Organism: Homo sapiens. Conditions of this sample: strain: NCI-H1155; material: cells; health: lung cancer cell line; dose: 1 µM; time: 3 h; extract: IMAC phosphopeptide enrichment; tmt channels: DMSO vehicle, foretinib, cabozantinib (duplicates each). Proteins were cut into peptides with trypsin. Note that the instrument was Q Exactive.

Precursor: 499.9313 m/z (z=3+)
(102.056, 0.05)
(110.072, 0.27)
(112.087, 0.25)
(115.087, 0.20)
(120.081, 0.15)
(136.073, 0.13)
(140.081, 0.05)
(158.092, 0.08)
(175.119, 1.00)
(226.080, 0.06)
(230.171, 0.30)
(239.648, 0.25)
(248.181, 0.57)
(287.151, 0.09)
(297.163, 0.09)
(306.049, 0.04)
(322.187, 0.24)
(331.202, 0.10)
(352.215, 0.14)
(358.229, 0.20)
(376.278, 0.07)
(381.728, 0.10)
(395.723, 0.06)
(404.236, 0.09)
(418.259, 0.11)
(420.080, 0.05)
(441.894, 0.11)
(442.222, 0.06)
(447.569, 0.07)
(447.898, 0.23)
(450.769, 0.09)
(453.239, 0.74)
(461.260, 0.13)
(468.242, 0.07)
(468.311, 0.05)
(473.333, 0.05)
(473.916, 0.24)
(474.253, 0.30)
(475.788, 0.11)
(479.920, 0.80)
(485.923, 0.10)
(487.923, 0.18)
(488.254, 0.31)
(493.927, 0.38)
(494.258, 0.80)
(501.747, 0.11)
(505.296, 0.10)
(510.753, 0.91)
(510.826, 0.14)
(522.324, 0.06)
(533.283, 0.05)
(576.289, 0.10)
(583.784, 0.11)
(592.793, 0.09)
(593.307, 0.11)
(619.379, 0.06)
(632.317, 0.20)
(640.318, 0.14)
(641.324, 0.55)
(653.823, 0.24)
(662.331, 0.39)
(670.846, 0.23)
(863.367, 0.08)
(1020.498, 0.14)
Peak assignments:
102.056 E immonium
112.087 R-NH3 immonium
120.081 F immonium
158.092 y1-NH3
175.119 y1
230.171 whole tag
239.648 y3(2+)
297.163 y4(2+)
331.202 b3(2+)
358.229 b1
395.723 b4(2+)
453.239 b5(2+)
461.260 y3-NH3
493.927 precursor-H2O(3+)
494.258 precursor-NH3(3+)
501.747 b6-H2O(2+)
505.296 b2
510.753 b6(2+)
576.289 y4-NH3
653.823 b8-NH3(2+)
662.331 b8(2+)
1020.498 b6
Hits: {"(tmt)-QFREDDFRR": "very high"}
Modifications: a TMT 6/10/11-plex tag on the N-terminus | Theoretical neutral mass: 1496.7687 Da | Precursor error: +2.2 ppm | Intensity explained: 49% | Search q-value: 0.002 | Protein: Serine hydroxymethyltransferase, mitochondrial (SHMT2, P34897) | Residues: 435-443 | Protein's organism: Homo sapiens